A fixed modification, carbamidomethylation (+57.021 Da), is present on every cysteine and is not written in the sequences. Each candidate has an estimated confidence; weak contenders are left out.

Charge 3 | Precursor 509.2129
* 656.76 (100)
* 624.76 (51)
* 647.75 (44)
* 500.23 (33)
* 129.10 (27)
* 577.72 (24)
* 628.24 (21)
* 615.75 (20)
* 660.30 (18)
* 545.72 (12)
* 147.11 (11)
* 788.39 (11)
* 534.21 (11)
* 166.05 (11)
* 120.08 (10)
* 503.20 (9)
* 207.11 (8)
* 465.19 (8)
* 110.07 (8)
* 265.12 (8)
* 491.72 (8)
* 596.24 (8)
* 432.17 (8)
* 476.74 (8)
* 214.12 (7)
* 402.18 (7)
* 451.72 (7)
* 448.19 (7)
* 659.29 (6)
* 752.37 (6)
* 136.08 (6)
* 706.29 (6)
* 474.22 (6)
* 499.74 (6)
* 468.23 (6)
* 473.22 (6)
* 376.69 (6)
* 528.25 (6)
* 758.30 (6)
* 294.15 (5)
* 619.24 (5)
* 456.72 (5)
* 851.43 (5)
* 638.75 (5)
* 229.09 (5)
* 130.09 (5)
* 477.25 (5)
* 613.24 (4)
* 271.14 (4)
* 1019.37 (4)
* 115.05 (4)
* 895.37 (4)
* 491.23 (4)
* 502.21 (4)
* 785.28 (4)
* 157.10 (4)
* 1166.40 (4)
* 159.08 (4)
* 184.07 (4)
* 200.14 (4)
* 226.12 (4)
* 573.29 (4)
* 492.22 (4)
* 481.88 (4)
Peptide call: NVGTSGDHDDSFM(ox)K
P(correct): 0.99
Modifications: oxidation on M13 | Molecular formula: C61H92N18O26S | Precursor error: +1.2 ppm | Explained intensity: 59% | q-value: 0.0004 | Residues the ladder does not order: G6-D7, S11-F12
Assigned peaks:
imm H 110.07
imm F 120.08
y1-H2O+ 129.10
y1-NH3+ 130.09
y1+ 147.11
int. VG 157.10
int. GT 159.08
b2+ 214.12
b3+ 271.14
y2+ 294.15
y7++ 448.19
y9-CH4SO++ 502.21
p-H2O+++ 503.20
y4+ 528.25
y9++ 534.21
y10-CH4SO++ 545.72
y10++ 577.72
y11-CH4SO++ 596.24
y11-H2O++ 619.24
y12-CH4SO++ 624.76
y11++ 628.24
y12-H2O++ 647.75
y12++ 656.76
y13++ 706.29
y6+ 758.30
y7+ 895.37

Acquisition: Experimental condition: run type: standard; material: synthetic tryptic peptide pool. For these measurements the instrument was Orbitrap Fusion ETD and fragmentation was done by HCD. These are synthetic peptides, not a digest.